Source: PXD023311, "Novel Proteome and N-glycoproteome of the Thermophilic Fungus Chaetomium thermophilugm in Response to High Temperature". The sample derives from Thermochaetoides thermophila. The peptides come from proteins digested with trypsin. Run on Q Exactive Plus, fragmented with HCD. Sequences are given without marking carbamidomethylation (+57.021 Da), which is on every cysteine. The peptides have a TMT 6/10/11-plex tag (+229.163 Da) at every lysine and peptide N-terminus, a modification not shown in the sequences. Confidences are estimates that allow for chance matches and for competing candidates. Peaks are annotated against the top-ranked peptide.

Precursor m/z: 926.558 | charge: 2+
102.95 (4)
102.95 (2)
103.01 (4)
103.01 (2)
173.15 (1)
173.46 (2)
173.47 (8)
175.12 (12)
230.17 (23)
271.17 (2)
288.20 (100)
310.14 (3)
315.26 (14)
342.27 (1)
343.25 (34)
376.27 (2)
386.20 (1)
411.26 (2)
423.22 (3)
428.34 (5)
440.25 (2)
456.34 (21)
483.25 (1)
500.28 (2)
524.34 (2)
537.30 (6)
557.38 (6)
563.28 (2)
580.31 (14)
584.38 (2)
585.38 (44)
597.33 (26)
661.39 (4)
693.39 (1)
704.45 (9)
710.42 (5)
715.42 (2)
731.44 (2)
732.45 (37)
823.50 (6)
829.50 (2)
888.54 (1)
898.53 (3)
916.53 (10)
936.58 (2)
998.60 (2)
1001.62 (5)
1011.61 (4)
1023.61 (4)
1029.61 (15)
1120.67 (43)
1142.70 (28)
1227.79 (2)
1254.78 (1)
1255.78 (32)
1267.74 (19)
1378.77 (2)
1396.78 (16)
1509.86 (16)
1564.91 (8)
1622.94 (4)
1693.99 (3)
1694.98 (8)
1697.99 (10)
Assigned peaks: 175.12 -> y1 +R | 288.20 -> y2 +I | 500.28 -> y4 +PD | 597.33 -> y5 +P | 710.42 -> y6 +L | 823.50 -> y7 +L | 936.58 -> y8 +I | 1023.61 -> y9 +S | 1120.67 -> y10 +P | 1267.74 -> y11 +F | 1396.78 -> y12 +E | 1509.86 -> y13 +I | 343.25 -> b1 +L | 456.34 -> b2 +I | 585.38 -> b3 +E | 732.45 -> b4 +F | 829.50 -> b5 +P | 916.53 -> b6 +S | 1029.61 -> b7 +I | 1142.70 -> b8 +L | 1255.78 -> b9 +L | 1564.91 -> b12 +PPD | 271.17 -> y2-17 | 386.20 -> y3-17 | 483.25 -> y4-17 | 580.31 -> y5-17 | 693.39 -> y6-17 | 1378.77 -> y12-18 | 898.53 -> b6-18 | 1011.61 -> b7-18 | 315.26 -> a1 | 428.34 -> a2 | 557.38 -> a3 | 704.45 -> a4 | 888.54 -> a6 | 1001.62 -> a7 | 1227.79 -> a9 | 310.14 -> internal-PPD | 411.26 -> internal-PSIL | 423.22 -> internal-LPPD | 524.34 -> internal-PSILL | 230.17 -> intact tag
Suggested sequence: LIEFPSILLPPDIR [very high]
Calculated mass: 1851.1073 Da | Explained intensity: 89% | Cleavages seen: 12 of 13 | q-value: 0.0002 | Source protein: Chitin biosynthesis protein (CTHT_0012620, G0S177) | Position in protein: 25-38 | Protein's organism: Chaetomium thermophilum | Measured neutral mass: 1851.101 Da